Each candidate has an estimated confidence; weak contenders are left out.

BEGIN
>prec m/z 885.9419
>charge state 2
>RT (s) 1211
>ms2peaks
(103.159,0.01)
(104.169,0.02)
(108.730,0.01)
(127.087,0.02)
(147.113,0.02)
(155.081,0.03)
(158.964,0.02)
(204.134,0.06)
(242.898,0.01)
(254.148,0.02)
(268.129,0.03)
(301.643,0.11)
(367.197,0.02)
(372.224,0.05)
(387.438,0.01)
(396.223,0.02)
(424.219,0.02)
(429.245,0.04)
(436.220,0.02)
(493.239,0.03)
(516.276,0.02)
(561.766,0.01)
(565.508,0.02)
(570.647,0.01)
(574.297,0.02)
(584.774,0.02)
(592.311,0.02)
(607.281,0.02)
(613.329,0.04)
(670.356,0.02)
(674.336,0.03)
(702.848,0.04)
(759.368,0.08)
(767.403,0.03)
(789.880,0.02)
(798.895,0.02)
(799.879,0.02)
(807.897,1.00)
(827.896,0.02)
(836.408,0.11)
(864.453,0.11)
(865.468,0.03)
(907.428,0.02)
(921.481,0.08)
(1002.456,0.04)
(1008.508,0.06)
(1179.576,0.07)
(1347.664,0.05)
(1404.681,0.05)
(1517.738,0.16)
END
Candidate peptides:
#1 VGPP(ox)GPAGNSGPPGPSGPAGK: highly likely
PTMs: oxidation on P4
Formula: C76H119N23O26
Calculated monoisotopic mass: 1769.8697 Da
Error: -0.2 ppm
Share of listed intensity explained: 86%
Backbone bonds with an ion: 17 of 20
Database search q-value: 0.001
Source protein: Collagen alpha-1(II) chain (col1a1.L, A0A1L8ESC0)
Position in protein: 869-889
Species: Xenopus laevis
Order not shown by the fragments: P6-A7, G8-N9, P18-A19
Ion assignments: 127.087 = internal-GP-CO, 147.113 = y1+, 155.081 = internal-GP, 204.134 = y2+, 254.148 = b3+, 268.129 = internal-GPP(ox), 367.197 = b4+, 372.224 = y4+, 396.223 = a5+, 424.219 = b5+, 429.245 = y5+, 436.220 = internal-PP(ox)GPA, 493.239 = internal-PP(ox)GPAG, 516.276 = y6+, 574.297 = b7-H2O+, 592.311 = b7+, 613.329 = y7+, 670.356 = y8+, 674.336 = y16++, 702.848 = y17++, 759.368 = y18++, 767.403 = y9+, 798.895 = y19-H2O++, 807.897 = y19++, 827.896 = y20-NH3++, 836.408 = y20++, 864.453 = y10+, 907.428 = b11+, 921.481 = y11+, 1008.508 = y12+, 1179.576 = y14+, 1347.664 = y16+, 1404.681 = y17+, 1517.738 = y18+

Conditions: Sample organism: Xenopus laevis. The protease here was trypsin. MS instrument: Q Exactive HF-X | fragmentation: HCD.